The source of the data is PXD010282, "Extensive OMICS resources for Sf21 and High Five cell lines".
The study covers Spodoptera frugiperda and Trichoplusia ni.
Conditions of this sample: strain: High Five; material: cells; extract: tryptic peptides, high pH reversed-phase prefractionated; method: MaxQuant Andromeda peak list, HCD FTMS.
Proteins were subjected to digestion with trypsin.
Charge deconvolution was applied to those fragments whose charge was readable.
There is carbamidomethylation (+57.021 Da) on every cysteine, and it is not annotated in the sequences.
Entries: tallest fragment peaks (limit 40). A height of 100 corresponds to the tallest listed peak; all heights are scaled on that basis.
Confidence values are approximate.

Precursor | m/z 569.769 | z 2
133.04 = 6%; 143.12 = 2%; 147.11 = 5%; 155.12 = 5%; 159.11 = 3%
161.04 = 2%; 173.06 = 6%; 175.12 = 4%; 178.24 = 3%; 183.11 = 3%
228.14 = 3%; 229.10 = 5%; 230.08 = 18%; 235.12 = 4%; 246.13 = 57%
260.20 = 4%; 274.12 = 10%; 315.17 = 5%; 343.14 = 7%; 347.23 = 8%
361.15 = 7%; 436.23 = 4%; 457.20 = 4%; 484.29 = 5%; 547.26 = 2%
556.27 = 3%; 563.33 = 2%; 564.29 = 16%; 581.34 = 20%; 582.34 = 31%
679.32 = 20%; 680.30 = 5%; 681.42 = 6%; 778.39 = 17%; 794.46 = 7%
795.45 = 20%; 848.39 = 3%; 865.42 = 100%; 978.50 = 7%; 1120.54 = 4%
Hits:
* CLSVDQFNR (near certain, 99%)
Modifications: only the fixed ones | Elemental formula: C47H75N15O16S | Backbone bonds with an ion: 7 of 8
Peaks accounted for: y1 +R 175.12, y3 +FN 436.23, y4 +Q 564.29, y5 +D 679.32, y6 +V 778.39, y7 +S 865.42, y8 +L 978.50, b2 +CL 274.12, b3 +S 361.15, y4-NH3 547.26, y7-NH3 848.39, b3-H2O 343.14, a1 133.04, a2 246.13